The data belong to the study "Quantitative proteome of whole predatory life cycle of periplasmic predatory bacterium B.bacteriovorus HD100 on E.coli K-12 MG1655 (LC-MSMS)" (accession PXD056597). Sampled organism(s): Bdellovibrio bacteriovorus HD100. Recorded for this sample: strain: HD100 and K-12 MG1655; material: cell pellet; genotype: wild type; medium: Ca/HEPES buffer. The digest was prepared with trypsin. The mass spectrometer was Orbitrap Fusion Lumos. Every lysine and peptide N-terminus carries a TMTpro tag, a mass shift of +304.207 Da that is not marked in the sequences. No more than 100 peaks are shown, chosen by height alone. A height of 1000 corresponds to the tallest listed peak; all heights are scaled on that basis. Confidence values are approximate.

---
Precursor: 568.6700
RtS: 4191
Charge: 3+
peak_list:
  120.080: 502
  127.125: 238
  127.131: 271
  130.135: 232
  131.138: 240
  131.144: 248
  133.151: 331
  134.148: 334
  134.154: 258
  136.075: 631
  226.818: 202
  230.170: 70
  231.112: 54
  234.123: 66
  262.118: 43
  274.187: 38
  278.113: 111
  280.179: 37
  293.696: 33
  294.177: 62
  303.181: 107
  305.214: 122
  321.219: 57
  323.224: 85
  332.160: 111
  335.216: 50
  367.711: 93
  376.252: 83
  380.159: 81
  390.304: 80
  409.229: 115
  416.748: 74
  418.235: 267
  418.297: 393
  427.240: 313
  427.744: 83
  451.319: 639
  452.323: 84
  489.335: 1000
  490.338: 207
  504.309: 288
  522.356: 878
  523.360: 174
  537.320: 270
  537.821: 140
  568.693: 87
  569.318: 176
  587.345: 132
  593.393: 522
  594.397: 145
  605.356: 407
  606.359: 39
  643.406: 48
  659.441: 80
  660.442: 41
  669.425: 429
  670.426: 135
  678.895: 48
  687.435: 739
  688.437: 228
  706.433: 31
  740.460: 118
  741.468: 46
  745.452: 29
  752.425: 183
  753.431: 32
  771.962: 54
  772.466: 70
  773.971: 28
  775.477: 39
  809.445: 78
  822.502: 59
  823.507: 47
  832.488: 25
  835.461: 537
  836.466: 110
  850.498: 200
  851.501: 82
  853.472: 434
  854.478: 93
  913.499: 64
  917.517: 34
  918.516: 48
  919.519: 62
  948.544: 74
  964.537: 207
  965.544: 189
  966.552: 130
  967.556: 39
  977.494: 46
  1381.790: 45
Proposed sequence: LAPTYNFAAK, near certain, 99%
Formula: C68[13C]14H128N14[15N]4O20
Protein's organism: Bdellovibrio bacteriovorus
Assignments: 120.08 [imm. F] | 127.13 [reporter] | 127.13 [reporter] | 130.14 [reporter] | 131.14 [reporter] | 131.14 [reporter] | 133.15 [reporter] | 134.15 [reporter] | 134.15 [reporter] | 136.08 [imm. Y] | 234.12 [internal NF-CO] | 262.12 [internal NF] | 278.11 [internal YN] | 305.21 [cleaved tag] | 390.30 [a1] | 418.30 [b1] | 451.32 [y1] | 452.32 [y1 M+1] | 489.34 [b2] | 490.34 [b2 M+1] | 522.36 [y2] | 523.36 [y2 M+1] | 593.39 [y3] | 594.40 [y3 M+1] | 659.44 [a4] | 660.44 [a4 M+1] | 669.43 [b4-H2O] | 670.43 [b4-H2O M+1] | 687.44 [b4] | 688.44 [b4 M+1] | 740.46 [y4] | 741.47 [y4 M+1] | 822.50 [a5] | 823.51 [a5 M+1] | 832.49 [b5-H2O] | 850.50 [b5] | 851.50 [b5 M+1] | 964.54 [b6] | 965.54 [b6 M+1] | 966.55 [b6 M+2] | 967.56 [b6 M+3]